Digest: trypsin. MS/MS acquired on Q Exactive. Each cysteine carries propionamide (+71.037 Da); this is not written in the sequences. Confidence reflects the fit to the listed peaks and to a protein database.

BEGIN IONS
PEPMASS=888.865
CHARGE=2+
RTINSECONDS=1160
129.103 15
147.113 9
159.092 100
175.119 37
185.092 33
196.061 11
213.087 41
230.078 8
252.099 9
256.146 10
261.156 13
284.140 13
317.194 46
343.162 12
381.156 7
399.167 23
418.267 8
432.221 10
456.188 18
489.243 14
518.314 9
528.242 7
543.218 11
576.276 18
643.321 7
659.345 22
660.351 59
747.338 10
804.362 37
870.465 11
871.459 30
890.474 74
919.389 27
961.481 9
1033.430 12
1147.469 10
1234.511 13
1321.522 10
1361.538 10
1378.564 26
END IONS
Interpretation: DPWGSSNNN(+0.98)GGNSGGNNK [firm]
Modifications: deamidation on N9
Molecular formula: C69H101N25O31
Bonds covered: 14 of 17
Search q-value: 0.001
Order not fixed by the main ion series: D1-P2, G11-N12, G15-N16
Assigned peaks:
129.103	y1-H2O+
147.113	y1+
159.092	imm. W
185.092	a2+
213.087	b2+
230.078	internal-NN(+0.98)
256.146	internal-PW-CO
261.156	y2+
284.140	internal-PW
381.156	b3-H2O+
399.167	b3+
432.221	y4+
456.188	b4+
489.243	y5+
543.218	b5+
576.276	y6+
747.338	y8+
804.362	y9+
919.389	y10+
1033.430	y11+
1147.469	y12+
1234.511	y13+
1361.538	y15-NH3+
1378.564	y15+